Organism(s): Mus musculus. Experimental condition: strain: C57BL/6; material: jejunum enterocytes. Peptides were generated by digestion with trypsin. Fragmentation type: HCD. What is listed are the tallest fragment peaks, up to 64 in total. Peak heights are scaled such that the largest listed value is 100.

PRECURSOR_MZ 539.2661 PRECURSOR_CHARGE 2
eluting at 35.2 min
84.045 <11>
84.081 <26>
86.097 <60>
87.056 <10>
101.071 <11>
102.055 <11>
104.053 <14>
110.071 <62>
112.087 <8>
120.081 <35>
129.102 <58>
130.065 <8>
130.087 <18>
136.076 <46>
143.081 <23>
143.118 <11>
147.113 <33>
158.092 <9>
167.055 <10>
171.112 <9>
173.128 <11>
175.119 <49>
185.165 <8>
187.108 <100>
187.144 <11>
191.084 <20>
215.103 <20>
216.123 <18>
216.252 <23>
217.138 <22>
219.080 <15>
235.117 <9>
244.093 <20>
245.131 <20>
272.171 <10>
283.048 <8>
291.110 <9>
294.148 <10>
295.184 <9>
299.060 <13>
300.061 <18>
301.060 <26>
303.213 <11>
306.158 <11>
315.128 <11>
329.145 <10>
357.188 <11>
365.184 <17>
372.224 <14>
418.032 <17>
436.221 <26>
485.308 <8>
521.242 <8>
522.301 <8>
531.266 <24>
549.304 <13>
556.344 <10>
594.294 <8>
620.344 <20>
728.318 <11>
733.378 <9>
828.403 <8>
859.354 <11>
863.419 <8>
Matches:
- DVNEAIAAM[Oxidation]K (high)
Molecular formula: C44H76N12O17S | Monoisotopic mass: 1076.5172 Da | Mass error: +0.4 ppm | Species: Mus musculus | Precursor neutral mass: 1076.518 Da | Residues the ladder does not order: D1-V2
Fragment assignments:
84.045 <11> "E-H2O immonium"
84.081 <26> "K-NH3 immonium"
86.097 <60> "L/I immonium"
87.056 <10> "N immonium"
101.071 <11> "unassigned"
102.055 <11> "E immonium"
104.053 <14> "M immonium"
110.071 <62> "unassigned"
112.087 <8> "unassigned"
120.081 <35> "unassigned"
129.102 <58> "y1-H2O"
130.065 <8> "unassigned"
130.087 <18> "y1-NH3"
136.076 <46> "unassigned"
143.081 <23> "unassigned"
143.118 <11> "unassigned"
147.113 <33> "y1"
158.092 <9> "unassigned"
167.055 <10> "unassigned"
171.112 <9> "unassigned"
173.128 <11> "unassigned"
175.119 <49> "unassigned"
185.165 <8> "unassigned"
187.108 <100> "a2"
187.144 <11> "unassigned"
191.084 <20> "unassigned"
215.103 <20> "b2"
216.123 <18> "unassigned"
216.252 <23> "unassigned"
217.138 <22> "unassigned"
219.080 <15> "unassigned"
235.117 <9> "unassigned"
244.093 <20> "unassigned"
245.131 <20> "unassigned"
272.171 <10> "unassigned"
283.048 <8> "unassigned"
291.110 <9> "unassigned"
294.148 <10> "y2"
295.184 <9> "unassigned"
299.060 <13> "unassigned"
300.061 <18> "unassigned"
301.060 <26> "unassigned"
303.213 <11> "unassigned"
306.158 <11> "unassigned"
315.128 <11> "int. NEA"
329.145 <10> "b3"
357.188 <11> "unassigned"
365.184 <17> "y3"
372.224 <14> "y4-CH4SO"
418.032 <17> "unassigned"
436.221 <26> "y4"
485.308 <8> "y5-CH4SO"
521.242 <8> "unassigned"
522.301 <8> "unassigned"
531.266 <24> "unassigned"
549.304 <13> "y5"
556.344 <10> "y6-CH4SO"
594.294 <8> "unassigned"
620.344 <20> "y6"
728.318 <11> "unassigned"
733.378 <9> "unassigned"
828.403 <8> "unassigned"
859.354 <11> "unassigned"
863.419 <8> "y8"